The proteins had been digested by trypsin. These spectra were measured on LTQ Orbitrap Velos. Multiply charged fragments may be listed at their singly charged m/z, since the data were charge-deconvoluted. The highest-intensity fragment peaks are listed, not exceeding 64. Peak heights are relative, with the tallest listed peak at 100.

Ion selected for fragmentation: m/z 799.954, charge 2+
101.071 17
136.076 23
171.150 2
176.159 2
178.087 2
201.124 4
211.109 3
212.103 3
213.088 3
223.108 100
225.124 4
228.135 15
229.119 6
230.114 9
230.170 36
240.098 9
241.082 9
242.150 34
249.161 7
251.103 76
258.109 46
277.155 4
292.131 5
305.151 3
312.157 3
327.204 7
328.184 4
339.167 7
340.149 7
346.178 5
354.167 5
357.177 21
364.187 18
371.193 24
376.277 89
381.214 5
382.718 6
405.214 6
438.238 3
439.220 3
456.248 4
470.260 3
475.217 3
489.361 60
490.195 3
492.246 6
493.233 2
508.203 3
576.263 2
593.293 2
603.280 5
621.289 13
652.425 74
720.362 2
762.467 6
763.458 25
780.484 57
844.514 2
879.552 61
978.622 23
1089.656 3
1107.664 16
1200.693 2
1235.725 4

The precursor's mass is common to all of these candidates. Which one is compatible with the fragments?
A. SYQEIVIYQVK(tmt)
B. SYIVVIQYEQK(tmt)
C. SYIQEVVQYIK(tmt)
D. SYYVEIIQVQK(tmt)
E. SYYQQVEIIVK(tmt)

Option C, SYIQEVVQYIK(tmt). How many b and y ions match? 7 for A, 4 for B, 13 for C, 2 for D and 2 for E.

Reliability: 99%
Fragment ions:
223.11	a2
376.28	y1
251.10	b2
652.43	y3
879.55	y5
489.36	y2
780.48	y4
258.11	internal QE
230.17	tag ion
242.15	internal IQ
763.46	y4-NH3
371.19	internal IQE
978.62	y6
136.08	imm. Y
357.18	internal QEV
364.19	b3
101.07	imm. Q
1107.66	y7
228.14	internal VQ
621.29	b5
230.11	internal QE-CO
240.10	internal QE-H2O
339.17	internal QEV-H2O
249.16	internal YI-CO
327.20	internal VVQ
229.12	internal EV
492.25	b4
405.21	internal YIQ
603.28	b5-H2O
292.13	internal QY
346.18	b3-H2O
277.16	internal YI
201.12	internal EV-CO
456.25	internal QEVV
1235.73	y8
470.26	internal IQEV
1089.66	y7-H2O
211.11	internal EV-H2O
475.22	b4-NH3
593.29	a5
720.36	b6